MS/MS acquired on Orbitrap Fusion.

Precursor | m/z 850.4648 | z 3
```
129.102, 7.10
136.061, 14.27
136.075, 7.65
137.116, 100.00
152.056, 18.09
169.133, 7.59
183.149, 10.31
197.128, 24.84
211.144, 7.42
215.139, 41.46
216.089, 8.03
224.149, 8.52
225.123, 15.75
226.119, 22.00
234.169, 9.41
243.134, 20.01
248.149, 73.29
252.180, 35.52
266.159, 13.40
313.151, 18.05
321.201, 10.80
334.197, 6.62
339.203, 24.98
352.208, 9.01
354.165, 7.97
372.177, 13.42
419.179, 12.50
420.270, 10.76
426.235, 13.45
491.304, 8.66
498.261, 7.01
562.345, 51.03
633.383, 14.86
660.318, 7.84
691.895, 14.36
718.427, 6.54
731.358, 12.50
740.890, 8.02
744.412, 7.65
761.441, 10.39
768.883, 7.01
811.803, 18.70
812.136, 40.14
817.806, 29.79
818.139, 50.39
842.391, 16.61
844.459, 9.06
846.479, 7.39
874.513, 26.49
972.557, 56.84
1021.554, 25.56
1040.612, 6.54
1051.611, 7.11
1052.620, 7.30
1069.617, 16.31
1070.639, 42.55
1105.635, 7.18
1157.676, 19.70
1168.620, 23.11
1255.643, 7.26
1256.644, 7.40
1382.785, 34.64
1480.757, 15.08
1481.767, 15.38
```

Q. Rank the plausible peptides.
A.
1. ELEK(+8)PIQSK(+8)PQSPVIQAAAVS(ph)PK(+8) [99%]

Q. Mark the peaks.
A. y1-H2O 137.116, internal-PV-CO 169.133, internal-PI-CO 183.149, internal-PV 197.128, internal-PI 211.144, a2 215.139, internal-SK(+8) 224.149, b2-H2O 225.123, internal-PQ 226.119, y2-H2O 234.169, b2 243.134, internal-EK(+8)-H2O 248.149, y2 252.180, internal-EK(+8) 266.159, internal-PQS 313.151, y3-H3PO4 321.201, internal-QSK(+8)-H2O 334.197, internal-PIQ 339.203, internal-QSK(+8) 352.208, b3-H2O 354.165, b3 372.177, y3 419.179, y4-H3PO4 420.270, internal-PIQS 426.235, y5-H3PO4 491.304, y6-H3PO4 562.345, y7-H3PO4 633.383, y6 660.318, y14-H3PO4++ 691.895, b6 718.427, y7 731.358, y14++ 740.890, y8-H3PO4 761.441, parent-H3PO4+++ 817.806, parent-H3PO4+++ M+1 818.139, y8-NH3 842.391, parent-H2O+++ 844.459, b7 846.479, y9-H3PO4 874.513, y19++ 1021.554, y20-H3PO4++ 1040.612, b9-H2O 1051.611, b9-H2O M+1 1052.620, b9 1069.617, y11-H3PO4 1070.639, y12-H3PO4 1157.676, y11 1168.620, y12 1255.643, y12 M+1 1256.644, y14-H3PO4 1382.785, y14 1480.757, y14 M+1 1481.767

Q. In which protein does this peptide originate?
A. Brefeldin A-inhibited guanine nucleotide-exchange protein 2 (ARFGEF2, Q9Y6D5), residues 207 to 229.